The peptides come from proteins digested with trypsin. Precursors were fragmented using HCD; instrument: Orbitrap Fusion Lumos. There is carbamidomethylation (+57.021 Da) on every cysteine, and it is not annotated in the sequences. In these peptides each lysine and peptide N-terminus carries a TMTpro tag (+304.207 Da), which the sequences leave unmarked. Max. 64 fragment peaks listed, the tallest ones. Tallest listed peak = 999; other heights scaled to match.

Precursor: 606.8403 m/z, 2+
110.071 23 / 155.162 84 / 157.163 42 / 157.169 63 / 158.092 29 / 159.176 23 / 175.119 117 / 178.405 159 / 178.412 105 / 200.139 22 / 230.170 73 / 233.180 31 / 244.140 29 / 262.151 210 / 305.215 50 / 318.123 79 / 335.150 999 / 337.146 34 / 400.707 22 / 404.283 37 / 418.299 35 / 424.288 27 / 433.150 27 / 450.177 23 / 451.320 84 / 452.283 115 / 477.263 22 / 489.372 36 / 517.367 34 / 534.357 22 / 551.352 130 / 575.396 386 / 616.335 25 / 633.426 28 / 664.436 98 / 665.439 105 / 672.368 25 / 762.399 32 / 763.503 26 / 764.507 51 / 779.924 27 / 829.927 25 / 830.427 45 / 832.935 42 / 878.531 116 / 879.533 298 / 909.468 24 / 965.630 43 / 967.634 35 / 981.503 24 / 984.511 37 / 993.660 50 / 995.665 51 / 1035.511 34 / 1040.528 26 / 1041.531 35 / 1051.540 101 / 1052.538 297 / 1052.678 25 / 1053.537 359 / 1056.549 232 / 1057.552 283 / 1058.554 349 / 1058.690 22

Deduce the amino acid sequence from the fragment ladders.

With a charge of 2+, the precursor at m/z 606.8403 amounts to 1211.666 Da as a neutral molecule.

y ions in order from the C-terminus, measured from water plus a proton (19.018):
y1 175.119: +156.101 = R
y2 335.150: +160.031 = C(+57.02)
y3 450.177: +115.027 = D
Last y ion to whole peptide (MH+): 762.50 = an open gap

Start at 1.007 (a proton) and follow the b series from the N-terminus:
b1 452.283: +451.276 = F with the terminal +304.21
b2 551.352: +99.069 = V
b3 664.436: +113.084 = L/I
b4 763.503: +99.067 = V
b5 878.531: +115.028 = D
From: last b ion; to: whole peptide (MH+ - H2O); difference: 316.13 = a gap that fits C(+57.02) + R (order open)

The matched peptide reads FVIVDCR and has a calculated mass of 1211.666 Da. Note that the steps do not separate L from I.

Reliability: 99%
Interpreted peaks:
y1-NH3 158.092
y1 175.119
intact tag 305.215
y2-NH3 318.123
y2 335.150
a1 424.288
y3-NH3 433.150
y3 450.177
b1 452.283
b2 551.352
b3 664.436
b4 763.503
b5 878.531